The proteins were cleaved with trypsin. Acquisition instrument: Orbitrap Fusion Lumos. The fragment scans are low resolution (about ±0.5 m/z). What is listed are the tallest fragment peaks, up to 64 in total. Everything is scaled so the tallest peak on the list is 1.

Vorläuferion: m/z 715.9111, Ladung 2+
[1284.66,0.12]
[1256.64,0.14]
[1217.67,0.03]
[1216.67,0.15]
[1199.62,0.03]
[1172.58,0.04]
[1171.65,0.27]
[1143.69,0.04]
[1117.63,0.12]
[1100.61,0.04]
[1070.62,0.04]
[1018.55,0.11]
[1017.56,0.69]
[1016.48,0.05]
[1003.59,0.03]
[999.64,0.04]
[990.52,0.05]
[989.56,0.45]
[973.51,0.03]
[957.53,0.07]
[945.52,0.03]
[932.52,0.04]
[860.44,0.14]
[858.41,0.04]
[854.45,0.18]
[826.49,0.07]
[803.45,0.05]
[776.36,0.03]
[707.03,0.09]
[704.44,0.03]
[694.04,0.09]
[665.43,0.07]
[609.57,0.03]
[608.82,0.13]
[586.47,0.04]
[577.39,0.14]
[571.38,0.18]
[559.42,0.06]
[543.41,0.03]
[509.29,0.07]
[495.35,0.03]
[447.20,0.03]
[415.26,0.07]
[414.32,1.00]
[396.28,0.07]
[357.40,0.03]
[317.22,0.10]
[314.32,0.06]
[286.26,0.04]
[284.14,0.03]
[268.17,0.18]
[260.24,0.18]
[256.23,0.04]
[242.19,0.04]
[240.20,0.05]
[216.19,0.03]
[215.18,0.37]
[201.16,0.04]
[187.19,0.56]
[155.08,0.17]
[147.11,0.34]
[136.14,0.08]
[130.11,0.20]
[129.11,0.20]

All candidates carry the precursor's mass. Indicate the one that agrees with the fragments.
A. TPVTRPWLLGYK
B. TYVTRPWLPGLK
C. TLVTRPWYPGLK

Which one? C, TLVTRPWYPGLK.

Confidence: 99%
What each peak is: 129.11 is y_1-18, 130.11 is y_1-17, 136.14 is imm. Y, 147.11 is y_1, 187.19 is a_2, 215.18 is b_2, 242.19 is y_2-18, 260.24 is y_2, 286.26 is a_3, 314.32 is b_3, 317.22 is y_3, 396.28 is y_4-18, 414.32 is y_4, 415.26 is b_4, 543.41 is a_5, 571.38 is b_5, 577.39 is y_5, 608.82 is y_10(2+), 665.43 is y_11(2+), 707.03 is prec-18(2+), 826.49 is a_7, 854.45 is b_7, 860.44 is y_7, 989.56 is a_8, 1016.48 is y_8, 1017.56 is b_8, 1018.55 is b_8+i, 1100.61 is y_9-17, 1117.63 is y_9, 1143.69 is a_10, 1171.65 is b_10, 1172.58 is b_10+i, 1199.62 is y_10-17, 1216.67 is y_10, 1217.67 is y_10+i, 1256.64 is a_11, 1284.66 is b_11